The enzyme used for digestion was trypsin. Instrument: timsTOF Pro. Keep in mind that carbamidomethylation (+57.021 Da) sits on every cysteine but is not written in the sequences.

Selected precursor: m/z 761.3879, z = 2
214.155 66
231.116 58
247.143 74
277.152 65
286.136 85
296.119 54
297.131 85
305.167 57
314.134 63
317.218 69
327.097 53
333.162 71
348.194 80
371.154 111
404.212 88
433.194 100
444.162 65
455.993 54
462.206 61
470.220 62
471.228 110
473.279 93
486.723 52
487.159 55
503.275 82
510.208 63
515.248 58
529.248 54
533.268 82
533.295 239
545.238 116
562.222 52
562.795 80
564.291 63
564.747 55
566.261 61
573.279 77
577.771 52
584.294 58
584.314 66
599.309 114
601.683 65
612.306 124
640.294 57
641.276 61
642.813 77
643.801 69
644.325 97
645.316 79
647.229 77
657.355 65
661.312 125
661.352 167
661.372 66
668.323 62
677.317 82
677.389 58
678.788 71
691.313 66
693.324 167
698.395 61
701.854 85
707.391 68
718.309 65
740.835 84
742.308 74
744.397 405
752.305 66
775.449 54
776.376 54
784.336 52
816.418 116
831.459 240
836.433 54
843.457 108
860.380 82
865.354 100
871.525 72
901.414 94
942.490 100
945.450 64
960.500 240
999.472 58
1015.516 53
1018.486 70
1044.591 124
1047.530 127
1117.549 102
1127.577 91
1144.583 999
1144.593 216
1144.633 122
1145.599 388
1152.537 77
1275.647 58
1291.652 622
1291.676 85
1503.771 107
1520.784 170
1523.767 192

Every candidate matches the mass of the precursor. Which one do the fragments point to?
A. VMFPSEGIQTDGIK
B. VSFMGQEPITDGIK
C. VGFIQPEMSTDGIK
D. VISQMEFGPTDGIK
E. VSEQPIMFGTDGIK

Best fit: A

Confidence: very high
Ion assignments:
231.12	b2
314.13	internal PSE
317.22	y3
371.15	internal PSEG
533.30	y5
644.33	y6-NH3
661.35	y6
691.31	b6
831.46	y8
942.49	y9-H2O
960.50	y9
1047.53	y10
1144.58	y11
1291.65	y12